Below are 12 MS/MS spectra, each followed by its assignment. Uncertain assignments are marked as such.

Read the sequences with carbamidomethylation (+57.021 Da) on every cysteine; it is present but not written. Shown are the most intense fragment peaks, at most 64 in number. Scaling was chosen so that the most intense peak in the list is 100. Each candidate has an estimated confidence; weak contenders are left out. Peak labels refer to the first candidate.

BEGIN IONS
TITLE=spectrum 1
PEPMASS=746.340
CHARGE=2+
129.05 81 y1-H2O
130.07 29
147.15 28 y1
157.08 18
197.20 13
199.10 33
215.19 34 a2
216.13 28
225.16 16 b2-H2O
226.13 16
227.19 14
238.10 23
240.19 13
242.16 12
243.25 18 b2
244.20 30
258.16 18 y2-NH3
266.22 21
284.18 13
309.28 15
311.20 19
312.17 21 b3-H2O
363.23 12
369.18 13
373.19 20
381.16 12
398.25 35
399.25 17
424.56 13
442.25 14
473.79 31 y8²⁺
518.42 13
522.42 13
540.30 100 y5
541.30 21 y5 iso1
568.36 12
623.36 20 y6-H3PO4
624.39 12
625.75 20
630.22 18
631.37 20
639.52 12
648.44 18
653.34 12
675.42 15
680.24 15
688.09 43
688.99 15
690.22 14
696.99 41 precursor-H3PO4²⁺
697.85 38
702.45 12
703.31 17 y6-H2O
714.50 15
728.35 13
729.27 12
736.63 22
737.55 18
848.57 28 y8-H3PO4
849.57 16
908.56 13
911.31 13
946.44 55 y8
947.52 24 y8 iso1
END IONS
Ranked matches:
* ELSSEPQT[+79.9663]PPAQK (very high, 99%)

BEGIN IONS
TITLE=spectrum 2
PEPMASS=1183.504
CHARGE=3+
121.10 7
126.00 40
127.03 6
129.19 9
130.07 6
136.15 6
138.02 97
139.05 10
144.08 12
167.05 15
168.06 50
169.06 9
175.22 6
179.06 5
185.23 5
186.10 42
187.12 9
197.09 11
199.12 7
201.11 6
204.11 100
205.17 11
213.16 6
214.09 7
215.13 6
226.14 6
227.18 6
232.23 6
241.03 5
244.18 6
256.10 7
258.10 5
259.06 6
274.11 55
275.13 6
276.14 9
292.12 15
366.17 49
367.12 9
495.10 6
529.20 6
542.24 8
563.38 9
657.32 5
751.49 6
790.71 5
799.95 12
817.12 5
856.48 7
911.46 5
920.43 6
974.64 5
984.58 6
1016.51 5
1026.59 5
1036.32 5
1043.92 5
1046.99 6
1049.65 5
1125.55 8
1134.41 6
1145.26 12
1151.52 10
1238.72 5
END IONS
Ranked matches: none found

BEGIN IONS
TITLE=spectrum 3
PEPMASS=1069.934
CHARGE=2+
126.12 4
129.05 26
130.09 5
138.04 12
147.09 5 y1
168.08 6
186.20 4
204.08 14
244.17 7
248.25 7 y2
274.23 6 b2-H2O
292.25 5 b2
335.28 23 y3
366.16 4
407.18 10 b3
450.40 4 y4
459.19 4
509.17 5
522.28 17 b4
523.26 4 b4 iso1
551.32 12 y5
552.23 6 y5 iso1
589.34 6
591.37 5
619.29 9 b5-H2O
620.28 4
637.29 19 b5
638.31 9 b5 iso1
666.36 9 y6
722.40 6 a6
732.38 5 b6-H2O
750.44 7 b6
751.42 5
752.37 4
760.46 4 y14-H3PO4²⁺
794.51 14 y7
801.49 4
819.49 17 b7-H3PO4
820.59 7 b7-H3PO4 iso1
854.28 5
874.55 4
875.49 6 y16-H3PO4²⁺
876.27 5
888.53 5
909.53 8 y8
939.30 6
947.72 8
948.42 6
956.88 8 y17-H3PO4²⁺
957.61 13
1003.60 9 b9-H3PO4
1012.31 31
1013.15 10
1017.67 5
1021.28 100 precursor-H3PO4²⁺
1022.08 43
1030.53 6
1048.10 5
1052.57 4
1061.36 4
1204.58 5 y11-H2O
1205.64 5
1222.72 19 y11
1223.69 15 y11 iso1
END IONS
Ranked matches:
* KYDDDIS[+79.9663]PSEDKDTDSTK (very high, 98%)

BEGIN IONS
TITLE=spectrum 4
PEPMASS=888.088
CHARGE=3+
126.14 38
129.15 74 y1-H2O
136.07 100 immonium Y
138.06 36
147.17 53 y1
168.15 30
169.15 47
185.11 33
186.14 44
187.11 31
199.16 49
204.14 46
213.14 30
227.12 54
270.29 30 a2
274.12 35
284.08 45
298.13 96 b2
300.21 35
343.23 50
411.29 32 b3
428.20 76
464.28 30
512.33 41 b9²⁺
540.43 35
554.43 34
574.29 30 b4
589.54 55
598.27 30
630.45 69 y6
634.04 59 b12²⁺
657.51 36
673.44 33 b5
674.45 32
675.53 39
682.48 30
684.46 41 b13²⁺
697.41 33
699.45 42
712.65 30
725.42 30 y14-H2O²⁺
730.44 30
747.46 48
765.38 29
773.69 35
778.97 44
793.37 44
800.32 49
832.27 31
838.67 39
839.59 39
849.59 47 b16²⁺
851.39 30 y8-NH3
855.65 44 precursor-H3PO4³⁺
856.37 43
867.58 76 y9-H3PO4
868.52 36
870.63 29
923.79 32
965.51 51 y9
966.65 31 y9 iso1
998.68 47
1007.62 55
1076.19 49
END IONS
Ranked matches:
* HCLYVVGGHTAATGCLPAS[+79.9663]PSVSLK (high, 85%)
* HCLYVVGGHTAATGCLPASPSVS[+79.9663]LK (very low, 5%)

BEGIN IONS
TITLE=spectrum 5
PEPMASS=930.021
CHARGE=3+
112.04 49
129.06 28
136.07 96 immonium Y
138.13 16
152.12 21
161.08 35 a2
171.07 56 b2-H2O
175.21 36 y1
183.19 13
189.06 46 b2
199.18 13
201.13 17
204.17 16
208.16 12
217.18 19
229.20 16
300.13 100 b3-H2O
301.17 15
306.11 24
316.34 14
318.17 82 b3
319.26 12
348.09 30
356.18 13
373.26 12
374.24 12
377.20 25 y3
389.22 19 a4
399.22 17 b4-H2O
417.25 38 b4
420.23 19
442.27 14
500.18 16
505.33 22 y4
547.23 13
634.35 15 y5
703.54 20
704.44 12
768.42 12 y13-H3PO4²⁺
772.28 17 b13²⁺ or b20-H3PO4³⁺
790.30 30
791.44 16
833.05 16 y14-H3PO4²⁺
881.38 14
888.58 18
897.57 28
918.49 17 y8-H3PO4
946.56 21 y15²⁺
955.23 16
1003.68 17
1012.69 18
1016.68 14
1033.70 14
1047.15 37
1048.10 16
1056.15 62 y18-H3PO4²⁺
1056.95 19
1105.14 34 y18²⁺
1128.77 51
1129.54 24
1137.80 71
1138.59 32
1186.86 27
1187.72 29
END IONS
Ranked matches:
* TSEVYSDDEEEEEDDKSS[+79.9663]EKSDR (moderate, 65%)
* TSEVYSDDEEEEEDDKS[+79.9663]SEKSDR (very low, 30%)

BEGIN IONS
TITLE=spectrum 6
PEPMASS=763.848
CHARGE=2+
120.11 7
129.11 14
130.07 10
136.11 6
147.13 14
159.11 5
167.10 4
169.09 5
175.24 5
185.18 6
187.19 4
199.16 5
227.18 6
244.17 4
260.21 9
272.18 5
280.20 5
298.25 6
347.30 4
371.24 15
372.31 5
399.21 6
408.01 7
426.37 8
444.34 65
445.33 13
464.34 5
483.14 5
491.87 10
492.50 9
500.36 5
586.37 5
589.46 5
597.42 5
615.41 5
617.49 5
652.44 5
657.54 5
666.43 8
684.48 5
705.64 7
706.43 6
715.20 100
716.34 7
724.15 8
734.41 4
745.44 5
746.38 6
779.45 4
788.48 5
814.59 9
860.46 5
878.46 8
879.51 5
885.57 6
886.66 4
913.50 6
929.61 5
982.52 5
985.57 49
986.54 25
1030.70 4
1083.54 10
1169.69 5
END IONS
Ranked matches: no reliable match

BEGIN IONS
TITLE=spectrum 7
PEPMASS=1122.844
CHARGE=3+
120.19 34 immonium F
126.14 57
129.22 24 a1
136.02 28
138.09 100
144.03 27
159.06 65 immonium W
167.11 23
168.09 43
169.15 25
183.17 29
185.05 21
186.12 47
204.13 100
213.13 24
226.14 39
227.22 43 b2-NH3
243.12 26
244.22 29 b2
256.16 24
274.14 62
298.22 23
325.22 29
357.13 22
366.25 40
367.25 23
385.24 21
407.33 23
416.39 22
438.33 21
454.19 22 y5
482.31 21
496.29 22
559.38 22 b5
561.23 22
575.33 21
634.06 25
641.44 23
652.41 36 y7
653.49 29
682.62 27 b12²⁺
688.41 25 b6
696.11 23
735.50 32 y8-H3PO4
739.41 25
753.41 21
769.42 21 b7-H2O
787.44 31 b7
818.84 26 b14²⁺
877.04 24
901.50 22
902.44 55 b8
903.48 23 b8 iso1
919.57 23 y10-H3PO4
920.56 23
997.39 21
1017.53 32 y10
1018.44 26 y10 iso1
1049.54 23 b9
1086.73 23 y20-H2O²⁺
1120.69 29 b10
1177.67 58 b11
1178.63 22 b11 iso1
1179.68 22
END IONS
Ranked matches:
* RSDAEEVDFAGWLCSTIGLNQPST[+79.9663]PTHAAGV (low, 50%)
* RSDAEEVDFAGWLCSTIGLNQPS[+79.9663]TPTHAAGV (very low, 35%)
* RSDAEEVDFAGWLCS[+79.9663]TIGLNQPSTPTHAAGV (very low, 5%)
* RSDAEEVDFAGWLCST[+79.9663]IGLNQPSTPTHAAGV (very low, 5%)

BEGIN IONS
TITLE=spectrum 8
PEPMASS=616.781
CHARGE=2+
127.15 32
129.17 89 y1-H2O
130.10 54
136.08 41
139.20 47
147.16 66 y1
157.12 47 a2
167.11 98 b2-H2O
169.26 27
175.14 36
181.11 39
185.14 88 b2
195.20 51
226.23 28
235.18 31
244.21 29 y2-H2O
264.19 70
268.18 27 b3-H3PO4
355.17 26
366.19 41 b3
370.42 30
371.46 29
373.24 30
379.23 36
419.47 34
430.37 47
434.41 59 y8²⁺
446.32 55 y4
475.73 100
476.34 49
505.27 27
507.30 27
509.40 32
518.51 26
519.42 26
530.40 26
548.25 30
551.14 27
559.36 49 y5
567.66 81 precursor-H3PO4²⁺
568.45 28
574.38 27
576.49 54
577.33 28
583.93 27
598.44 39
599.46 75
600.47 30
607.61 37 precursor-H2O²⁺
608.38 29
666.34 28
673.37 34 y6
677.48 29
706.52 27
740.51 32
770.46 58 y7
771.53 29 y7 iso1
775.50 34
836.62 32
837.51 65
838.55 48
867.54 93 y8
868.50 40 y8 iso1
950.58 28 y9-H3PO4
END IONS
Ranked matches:
* SPT[+79.9663]PPNLPSDK (high, 90%)
* S[+79.9663]PTPPNLPSDK (very low, 5%)

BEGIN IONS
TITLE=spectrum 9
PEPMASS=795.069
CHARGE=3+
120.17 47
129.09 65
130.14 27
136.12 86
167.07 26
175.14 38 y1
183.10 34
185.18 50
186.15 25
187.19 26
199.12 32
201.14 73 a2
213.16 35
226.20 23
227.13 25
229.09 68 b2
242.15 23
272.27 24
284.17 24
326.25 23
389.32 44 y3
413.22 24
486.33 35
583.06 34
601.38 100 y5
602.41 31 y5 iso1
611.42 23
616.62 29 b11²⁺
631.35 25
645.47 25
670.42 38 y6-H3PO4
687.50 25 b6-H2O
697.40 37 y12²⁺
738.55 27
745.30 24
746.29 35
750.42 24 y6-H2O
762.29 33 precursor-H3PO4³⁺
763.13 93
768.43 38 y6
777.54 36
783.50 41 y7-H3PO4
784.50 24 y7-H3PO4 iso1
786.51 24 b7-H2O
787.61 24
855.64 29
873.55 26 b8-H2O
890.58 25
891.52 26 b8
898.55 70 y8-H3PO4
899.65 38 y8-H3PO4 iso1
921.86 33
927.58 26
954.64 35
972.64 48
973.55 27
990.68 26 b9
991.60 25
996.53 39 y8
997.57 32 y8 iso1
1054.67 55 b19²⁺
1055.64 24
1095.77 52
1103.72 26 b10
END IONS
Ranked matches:
* EVLPEHVSVLQGVDLS[+79.9663]PDITR (high, 95%)
* EVLPEHVSVLQGVDLSPDIT[+79.9663]R (very low, 5%)

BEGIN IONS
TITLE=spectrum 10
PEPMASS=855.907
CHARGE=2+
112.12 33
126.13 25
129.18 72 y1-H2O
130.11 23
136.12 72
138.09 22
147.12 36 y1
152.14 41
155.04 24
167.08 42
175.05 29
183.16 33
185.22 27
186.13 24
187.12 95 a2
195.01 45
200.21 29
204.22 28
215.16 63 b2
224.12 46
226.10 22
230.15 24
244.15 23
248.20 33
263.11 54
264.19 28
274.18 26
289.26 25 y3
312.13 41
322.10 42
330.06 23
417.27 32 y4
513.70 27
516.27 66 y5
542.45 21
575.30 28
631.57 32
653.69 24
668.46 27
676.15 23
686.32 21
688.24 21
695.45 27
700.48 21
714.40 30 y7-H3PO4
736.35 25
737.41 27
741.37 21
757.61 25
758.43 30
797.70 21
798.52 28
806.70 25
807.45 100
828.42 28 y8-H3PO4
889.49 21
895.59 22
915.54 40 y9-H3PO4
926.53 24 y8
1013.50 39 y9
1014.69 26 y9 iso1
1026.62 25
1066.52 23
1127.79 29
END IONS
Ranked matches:
* TIAQGNLSNT[+79.9663]DVQAAK (high, 90%)
* TIAQGNLS[+79.9663]NTDVQAAK (very low, 5%)

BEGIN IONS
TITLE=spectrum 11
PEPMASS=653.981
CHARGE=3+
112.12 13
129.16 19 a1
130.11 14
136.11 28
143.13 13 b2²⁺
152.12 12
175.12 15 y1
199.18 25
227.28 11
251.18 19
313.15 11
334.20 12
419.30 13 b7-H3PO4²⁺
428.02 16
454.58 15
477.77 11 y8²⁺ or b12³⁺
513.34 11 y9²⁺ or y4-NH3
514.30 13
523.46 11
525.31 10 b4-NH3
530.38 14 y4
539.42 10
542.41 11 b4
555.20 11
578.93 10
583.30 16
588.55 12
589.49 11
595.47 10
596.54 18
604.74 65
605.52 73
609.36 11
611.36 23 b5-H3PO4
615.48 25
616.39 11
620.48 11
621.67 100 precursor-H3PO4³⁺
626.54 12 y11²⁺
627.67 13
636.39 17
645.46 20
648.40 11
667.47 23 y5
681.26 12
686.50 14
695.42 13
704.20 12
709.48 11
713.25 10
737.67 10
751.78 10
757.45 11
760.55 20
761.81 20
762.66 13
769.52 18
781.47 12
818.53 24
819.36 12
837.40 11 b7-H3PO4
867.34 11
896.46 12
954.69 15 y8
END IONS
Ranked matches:
* RQQES[+79.9663]PEASSLHILER (very high, 99%)

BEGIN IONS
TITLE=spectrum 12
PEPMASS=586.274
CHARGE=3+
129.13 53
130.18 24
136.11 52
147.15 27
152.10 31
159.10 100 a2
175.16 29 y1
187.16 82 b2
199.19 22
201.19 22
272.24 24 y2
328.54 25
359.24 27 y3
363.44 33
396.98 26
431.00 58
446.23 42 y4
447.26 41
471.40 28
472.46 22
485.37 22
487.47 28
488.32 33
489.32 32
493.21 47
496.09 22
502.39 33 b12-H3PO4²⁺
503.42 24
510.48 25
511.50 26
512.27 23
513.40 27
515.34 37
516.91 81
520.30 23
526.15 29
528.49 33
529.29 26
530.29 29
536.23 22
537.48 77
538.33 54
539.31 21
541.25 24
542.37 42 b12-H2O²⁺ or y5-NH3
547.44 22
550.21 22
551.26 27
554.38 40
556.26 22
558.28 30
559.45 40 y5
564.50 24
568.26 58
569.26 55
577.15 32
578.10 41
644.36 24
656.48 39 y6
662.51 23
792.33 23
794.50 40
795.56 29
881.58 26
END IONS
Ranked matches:
* SVSGASTGLSSS[+79.9663]PLSSPR (low, 55%)
* SVSGASTGLSS[+79.9663]SPLSSPR (very low, 15%)
* SVSGASTGLS[+79.9663]SSPLSSPR (very low, 15%)

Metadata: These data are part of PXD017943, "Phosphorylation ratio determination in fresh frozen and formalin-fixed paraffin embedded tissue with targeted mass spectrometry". The sample material stems from Homo sapiens. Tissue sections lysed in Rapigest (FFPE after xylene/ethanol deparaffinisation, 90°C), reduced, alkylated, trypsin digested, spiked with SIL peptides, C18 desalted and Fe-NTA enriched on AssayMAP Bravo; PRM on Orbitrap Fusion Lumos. Spectrometer: Orbitrap Fusion Lumos. Fragment m/z values are accurate only to about 0.5.